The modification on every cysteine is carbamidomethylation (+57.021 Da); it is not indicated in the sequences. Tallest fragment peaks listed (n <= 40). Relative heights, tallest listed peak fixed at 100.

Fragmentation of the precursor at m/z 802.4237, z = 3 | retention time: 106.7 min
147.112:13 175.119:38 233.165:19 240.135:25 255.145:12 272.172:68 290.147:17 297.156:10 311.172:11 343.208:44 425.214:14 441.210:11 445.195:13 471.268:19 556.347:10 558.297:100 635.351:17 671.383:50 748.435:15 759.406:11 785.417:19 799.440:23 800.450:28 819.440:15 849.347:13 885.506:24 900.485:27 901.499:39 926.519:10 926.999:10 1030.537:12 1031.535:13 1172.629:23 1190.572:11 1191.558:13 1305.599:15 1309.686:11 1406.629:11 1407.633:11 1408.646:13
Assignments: 175.119 y1, 635.351 y5, 748.435 y6, 819.440 y14^2, 240.135 b2, 297.156 b3, 425.214 b4
Best hit: (pyro)-QKGQETISQLHSTVHLIEFAR - confident, 99%
Matched intensity: 16%; Organism: Rattus norvegicus; Observed mass: 2404.249 Da

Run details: The sample was taken from Rattus norvegicus. Recorded for this sample: strain: Sprague-Dawley; material: liver; treatment: disulfiram; dose: 100 mg/kg body weight; medium: standard diet; time: 12 weeks. The enzyme used for digestion was trypsin. How were the spectra acquired? On Q Exactive, using HCD.